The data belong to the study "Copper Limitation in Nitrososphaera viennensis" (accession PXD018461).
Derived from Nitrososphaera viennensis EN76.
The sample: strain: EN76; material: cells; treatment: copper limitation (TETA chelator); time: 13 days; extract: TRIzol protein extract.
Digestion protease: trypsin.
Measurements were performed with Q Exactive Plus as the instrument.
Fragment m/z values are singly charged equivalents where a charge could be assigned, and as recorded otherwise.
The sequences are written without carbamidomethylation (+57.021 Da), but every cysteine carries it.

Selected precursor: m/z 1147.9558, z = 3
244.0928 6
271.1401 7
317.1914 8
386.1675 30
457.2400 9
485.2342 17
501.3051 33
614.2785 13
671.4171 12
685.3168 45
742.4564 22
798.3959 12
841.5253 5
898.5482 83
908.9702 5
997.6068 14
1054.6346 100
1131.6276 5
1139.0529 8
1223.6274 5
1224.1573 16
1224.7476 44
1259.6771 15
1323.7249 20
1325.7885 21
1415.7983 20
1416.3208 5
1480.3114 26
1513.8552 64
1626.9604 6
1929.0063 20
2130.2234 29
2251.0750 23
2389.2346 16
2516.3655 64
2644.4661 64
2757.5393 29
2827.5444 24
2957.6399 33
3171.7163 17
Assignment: AAQDVEAIKAEADRAYLIGMTGIGVGVAGIAIAAR
P(correct): 99%
Formula: C150H253N43O47S
Monoisotopic mass: 3440.8450 Da
Precursor mass error: +0.2 ppm
Explained intensity: 77%
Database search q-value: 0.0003
Precursor neutral mass: 3440.846 Da
Order taken from the database: A1-Q3, A10-D13, R14-I18, G19-M20, G22-I23, G29-I32, A33-R35
Identified fragments:
244.0928 6 QD internal
271.1401 7 b3
317.1914 8 y3
386.1675 30 b4
457.2400 9 a5
485.2342 17 b5
501.3051 33 ?
614.2785 13 b6
671.4171 12 y7
685.3168 45 b7
742.4564 22 y8
798.3959 12 b8
841.5253 5 y9
898.5482 83 y10
908.9702 5 ?
997.6068 14 y11
1054.6346 100 y12
1131.6276 5 ?
1139.0529 8 ?
1223.6274 5 ?
1224.1573 16 ?
1224.7476 44 y14
1259.6771 15 ?
1323.7249 20 ?
1325.7885 21 y15
1415.7983 20 ?
1416.3208 5 ?
1480.3114 26 ?
1513.8552 64 y17
1626.9604 6 ?
1929.0063 20 b18
2130.2234 29 y22
2251.0750 23 ?
2389.2346 16 ?
2516.3655 64 y26
2644.4661 64 y27
2757.5393 29 y28
2827.5444 24 ?
2957.6399 33 y30
3171.7163 17 y32